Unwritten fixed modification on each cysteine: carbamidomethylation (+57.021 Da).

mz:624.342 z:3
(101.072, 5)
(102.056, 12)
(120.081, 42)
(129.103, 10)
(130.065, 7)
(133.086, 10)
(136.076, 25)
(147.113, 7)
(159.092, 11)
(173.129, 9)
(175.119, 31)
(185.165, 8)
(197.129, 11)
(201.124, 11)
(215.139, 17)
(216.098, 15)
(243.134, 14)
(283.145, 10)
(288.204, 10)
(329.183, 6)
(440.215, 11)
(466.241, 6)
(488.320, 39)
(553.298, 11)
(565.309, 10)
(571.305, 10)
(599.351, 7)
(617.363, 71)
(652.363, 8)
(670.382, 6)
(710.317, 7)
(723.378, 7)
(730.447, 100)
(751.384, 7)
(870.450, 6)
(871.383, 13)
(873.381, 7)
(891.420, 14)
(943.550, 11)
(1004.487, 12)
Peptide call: ELSQLVEENVLESLIR
Est. probability: 0.99
Next best: n/a
Mods: none | Chemical formula: C81H139N21O29 | Calculated monoisotopic mass: 1870.0048 Da | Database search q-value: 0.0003 | From protein: Uncharacterized protein (Tb10.70.5980, Q38C56) | Position in protein: 227-242 | Species: Trypanosoma brucei | Residues the ladder does not order: E1-L2, S3-L5, N9-V10, S13-L14
Annotation:
m/z 101.072: Q immonium
m/z 102.056: a1
m/z 173.129: int LS-CO
m/z 175.119: y1
m/z 201.124: int LS
m/z 215.139: a2
m/z 216.098: int SQ
m/z 243.134: b2
m/z 288.204: y2
m/z 329.183: int LSQ
m/z 440.215: b4-H2O
m/z 488.320: y4
m/z 553.298: b5-H2O
m/z 571.305: b5
m/z 599.351: y5-H2O
m/z 617.363: y5
m/z 652.363: b6-H2O
m/z 670.382: b6
m/z 730.447: y6
m/z 943.550: y8

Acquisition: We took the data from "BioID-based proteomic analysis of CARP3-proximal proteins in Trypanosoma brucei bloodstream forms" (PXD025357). The sample was prepared from Trypanosoma brucei. Sample details: material: cells; time: bloodstream form. Proteins were subjected to digestion with trypsin. The instrument was Q Exactive. Where isotope peaks gave a fragment's charge, it was converted to its singly charged m/z.